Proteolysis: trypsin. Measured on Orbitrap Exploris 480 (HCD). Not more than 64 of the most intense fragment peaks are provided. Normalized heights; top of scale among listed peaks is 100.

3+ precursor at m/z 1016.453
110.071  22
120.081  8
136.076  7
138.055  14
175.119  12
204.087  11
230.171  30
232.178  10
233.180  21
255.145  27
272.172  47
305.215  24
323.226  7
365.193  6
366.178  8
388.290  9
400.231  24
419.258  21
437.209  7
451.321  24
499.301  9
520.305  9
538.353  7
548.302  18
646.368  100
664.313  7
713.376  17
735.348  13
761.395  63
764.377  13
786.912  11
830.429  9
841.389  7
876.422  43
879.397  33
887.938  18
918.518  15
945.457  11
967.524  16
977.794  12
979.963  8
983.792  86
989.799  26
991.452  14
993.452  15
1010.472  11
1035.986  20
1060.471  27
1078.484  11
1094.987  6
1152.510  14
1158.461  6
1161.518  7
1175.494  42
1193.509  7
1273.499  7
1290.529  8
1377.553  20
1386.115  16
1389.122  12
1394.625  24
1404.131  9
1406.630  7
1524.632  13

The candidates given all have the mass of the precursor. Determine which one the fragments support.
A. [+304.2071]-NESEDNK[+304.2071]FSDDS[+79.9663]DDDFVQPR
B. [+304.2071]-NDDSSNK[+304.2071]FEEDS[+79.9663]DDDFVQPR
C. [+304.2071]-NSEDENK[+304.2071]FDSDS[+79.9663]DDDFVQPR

[+304.2071]-NESEDNK[+304.2071]FSDDS[+79.9663]DDDFVQPR, candidate A.

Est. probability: 0.99
Interpreted peaks: 120.081 = immonium F, 175.119 = y1, 255.145 = y2-NH3, 272.172 = y2, 305.215 = cleaved tag, 400.231 = y3, 419.258 = b1, 499.301 = y4, 520.305 = a2, 548.302 = b2, 646.368 = y5, 713.376 = b7^2+, 761.395 = y6, 764.377 = b4, 786.912 = b8^2+, 830.429 = b9^2+, 876.422 = y7, 879.397 = b5, 887.938 = b10^2+, 945.457 = b11^2+, 979.963 = b12-H3PO4^2+, 983.792 = prec-H3PO4^3+, 991.452 = y8, 993.452 = b6, 1035.986 = y15-H3PO4^2+, 1060.471 = y9-H3PO4, 1094.987 = b14-H3PO4^2+, 1152.510 = b15-H3PO4^2+, 1175.494 = y10-H3PO4, 1290.529 = y11-H3PO4, 1377.553 = y12-H3PO4, 1524.632 = y13-H3PO4